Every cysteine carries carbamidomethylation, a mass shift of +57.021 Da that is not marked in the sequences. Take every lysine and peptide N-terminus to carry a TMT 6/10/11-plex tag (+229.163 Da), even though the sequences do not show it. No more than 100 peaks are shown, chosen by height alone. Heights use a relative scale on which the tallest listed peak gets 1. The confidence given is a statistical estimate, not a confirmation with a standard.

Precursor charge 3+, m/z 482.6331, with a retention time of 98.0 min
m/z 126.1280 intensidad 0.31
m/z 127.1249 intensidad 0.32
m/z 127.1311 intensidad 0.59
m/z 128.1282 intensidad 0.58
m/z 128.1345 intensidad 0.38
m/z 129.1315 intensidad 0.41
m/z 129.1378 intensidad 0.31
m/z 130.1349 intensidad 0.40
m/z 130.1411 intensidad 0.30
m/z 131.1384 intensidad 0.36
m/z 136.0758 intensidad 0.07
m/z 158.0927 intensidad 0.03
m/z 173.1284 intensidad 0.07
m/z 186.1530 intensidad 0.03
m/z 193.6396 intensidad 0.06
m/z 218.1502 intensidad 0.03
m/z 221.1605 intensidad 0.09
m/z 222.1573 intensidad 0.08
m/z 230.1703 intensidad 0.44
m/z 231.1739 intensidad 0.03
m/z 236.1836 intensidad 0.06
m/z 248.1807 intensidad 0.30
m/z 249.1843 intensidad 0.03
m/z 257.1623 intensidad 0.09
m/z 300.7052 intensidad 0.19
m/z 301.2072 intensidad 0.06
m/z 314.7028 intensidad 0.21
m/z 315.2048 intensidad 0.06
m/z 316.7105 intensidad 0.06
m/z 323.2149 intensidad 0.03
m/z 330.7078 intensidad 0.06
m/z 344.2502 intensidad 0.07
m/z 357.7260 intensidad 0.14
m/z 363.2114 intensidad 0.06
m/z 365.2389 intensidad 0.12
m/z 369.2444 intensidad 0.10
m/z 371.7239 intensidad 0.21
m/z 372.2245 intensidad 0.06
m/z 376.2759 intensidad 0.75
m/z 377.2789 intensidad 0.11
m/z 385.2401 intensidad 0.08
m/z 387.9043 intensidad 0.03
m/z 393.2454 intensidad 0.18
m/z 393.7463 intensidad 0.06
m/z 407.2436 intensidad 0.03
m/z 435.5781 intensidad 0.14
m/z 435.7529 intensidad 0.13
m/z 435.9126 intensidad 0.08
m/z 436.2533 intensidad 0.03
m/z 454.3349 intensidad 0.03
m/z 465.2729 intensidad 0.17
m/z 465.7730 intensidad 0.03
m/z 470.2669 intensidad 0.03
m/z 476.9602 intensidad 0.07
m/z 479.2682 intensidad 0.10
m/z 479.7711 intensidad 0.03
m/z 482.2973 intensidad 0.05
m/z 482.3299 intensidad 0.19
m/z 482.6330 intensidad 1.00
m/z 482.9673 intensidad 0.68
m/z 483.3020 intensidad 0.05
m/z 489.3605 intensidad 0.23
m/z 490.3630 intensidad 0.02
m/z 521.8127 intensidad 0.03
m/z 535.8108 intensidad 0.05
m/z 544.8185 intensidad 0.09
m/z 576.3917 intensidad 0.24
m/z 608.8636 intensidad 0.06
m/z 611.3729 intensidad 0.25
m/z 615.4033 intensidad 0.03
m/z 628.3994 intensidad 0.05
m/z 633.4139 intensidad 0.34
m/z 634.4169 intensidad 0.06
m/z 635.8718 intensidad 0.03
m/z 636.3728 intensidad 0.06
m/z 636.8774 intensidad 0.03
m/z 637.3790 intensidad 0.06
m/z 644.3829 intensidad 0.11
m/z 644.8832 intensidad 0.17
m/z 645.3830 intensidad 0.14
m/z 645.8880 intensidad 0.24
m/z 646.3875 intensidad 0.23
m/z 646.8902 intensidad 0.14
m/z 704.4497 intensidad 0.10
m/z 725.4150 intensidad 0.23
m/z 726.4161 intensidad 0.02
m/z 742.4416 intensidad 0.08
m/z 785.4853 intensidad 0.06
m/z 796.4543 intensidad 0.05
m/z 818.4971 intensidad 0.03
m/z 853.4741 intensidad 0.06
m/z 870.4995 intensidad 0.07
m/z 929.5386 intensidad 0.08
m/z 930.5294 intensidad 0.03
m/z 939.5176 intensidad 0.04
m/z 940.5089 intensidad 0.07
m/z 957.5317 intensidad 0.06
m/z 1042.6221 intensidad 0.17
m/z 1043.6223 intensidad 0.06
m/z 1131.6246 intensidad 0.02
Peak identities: 376.2759: y1 +K, 489.3605: y2 +L, 576.3917: y3 +S, 633.4139: y4 +G, 704.4497: y5 +A, 818.4971: y6 +N, 193.6396: b1 2+ +R, 628.3994: b3 +LE, 314.7028: b3 2+, 742.4416: b4 +N, 371.7239: b4 2+, 407.2436: b5 2+ +A, 870.4995: b6 +G, 435.7529: b6 2+, 957.5317: b7 +S, 479.2682: b7 2+, 535.8108: b8 2+ +L, 615.4033: y4-H2O, 521.8127: y8-H2O 2+, 611.3729: b3-NH3, 725.4150: b4-NH3, 363.2114: b4-NH3 2+, 796.4543: b5-NH3, 853.4741: b6-NH3, 939.5176: b7-H2O, 940.5089: b7-NH3, 470.2669: b7-H2O 2+, 929.5386: a7, 476.9602: precursor-NH3 3+, 482.6330: precursor 3+, 230.1703: whole tag, 126.1280: tag reporter, 127.1249: tag reporter, 127.1311: tag reporter, 128.1282: tag reporter, 128.1345: tag reporter, 129.1315: tag reporter, 129.1378: tag reporter, 130.1349: tag reporter, 130.1411: tag reporter, 131.1384: tag reporter, 231.1739: whole tag isotope, 315.2048: b3 2+ isotope, 372.2245: b4 2+ isotope, 377.2789: y1 isotope, 436.2533: b6 2+ isotope, 479.7711: b7 2+ isotope, 482.9673: precursor 3+ isotope, 483.3020: precursor 3+ 2nd isotope, 490.3630: y2 isotope, 634.4169: y4 isotope, 726.4161: b4-NH3 isotope
Top candidate: RLENAGSLK (confidence 0.99)
Calculated mass: 1444.8768 Da
Error: +0.5 ppm
Intensity explained: 70%
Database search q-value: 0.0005
Protein match: Myosin light chain kinase, smooth muscle (MYLK, Q15746)
Location: 1611-1619
Species: Homo sapiens
Residues whose order the peaks leave open: L2-E3

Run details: Organism(s): Homo sapiens. Sample details: material: lung tissue; clinical group: never-smoker lung adenocarcinoma without EGFR or ALK alteration; extract: tryptic peptides, high-pH reversed-phase fraction, global proteome; fraction: 7. The proteins had been digested by trypsin. Instrument: Q Exactive; fragmentation: HCD.